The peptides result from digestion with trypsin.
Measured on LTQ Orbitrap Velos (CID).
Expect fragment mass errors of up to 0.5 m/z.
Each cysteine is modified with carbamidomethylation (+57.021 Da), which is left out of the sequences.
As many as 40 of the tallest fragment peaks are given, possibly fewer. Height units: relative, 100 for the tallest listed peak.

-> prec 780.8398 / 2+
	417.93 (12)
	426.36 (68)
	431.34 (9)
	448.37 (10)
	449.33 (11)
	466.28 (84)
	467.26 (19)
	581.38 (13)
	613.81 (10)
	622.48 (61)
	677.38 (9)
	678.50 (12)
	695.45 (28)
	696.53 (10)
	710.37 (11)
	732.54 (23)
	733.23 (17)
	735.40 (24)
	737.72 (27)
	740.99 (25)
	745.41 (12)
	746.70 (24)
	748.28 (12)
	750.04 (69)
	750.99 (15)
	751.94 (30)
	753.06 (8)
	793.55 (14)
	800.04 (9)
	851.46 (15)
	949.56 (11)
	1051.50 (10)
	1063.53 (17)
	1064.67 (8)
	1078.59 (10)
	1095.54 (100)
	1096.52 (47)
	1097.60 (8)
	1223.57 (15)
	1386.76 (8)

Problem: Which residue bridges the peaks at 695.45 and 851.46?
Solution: The difference is 156.01, which corresponds to arginine (R), residue mass 156.10.

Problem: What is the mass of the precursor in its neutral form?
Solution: With 1.00728 as the proton mass, (m/z − 1.00728) × 2 = 1559.665 Da.

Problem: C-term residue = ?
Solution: R (arginine).

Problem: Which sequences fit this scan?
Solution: TSEYNDRNDQYR (99%)

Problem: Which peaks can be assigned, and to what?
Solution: 466.28 y(3)+; 581.38 y(4)+; 695.45 y(5)+; 851.46 y(6)+; 426.36 y(6)++; 622.48 y(9)++; 710.37 b(6)+; 1095.54 b(9)+; 1223.57 b(10)+; 1386.76 b(11)+; 448.37 y(3)-H2O+; 449.33 y(3)-NH3+; 677.38 y(5)-H2O+; 949.56 y(7)-NH3+; 1063.53 y(8)-NH3+; 467.26 y(3)+ 13C; 696.53 y(5)+ 13C; 1064.67 y(8)-NH3+ 13C; 1096.52 b(9)+ 13C

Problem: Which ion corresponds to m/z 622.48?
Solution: m/z 622.48 = y(9)++; the last 9 residues (YNDRNDQYR), charge 2+.

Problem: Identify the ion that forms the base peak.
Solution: The identity of the m/z 1095.54 peak is b(9)+: the first 9 residues (TSEYNDRND), charge 1+.

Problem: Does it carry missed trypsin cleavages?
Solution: 1, located after R7.

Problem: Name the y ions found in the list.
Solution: y3, y4, y5, y6 and y9.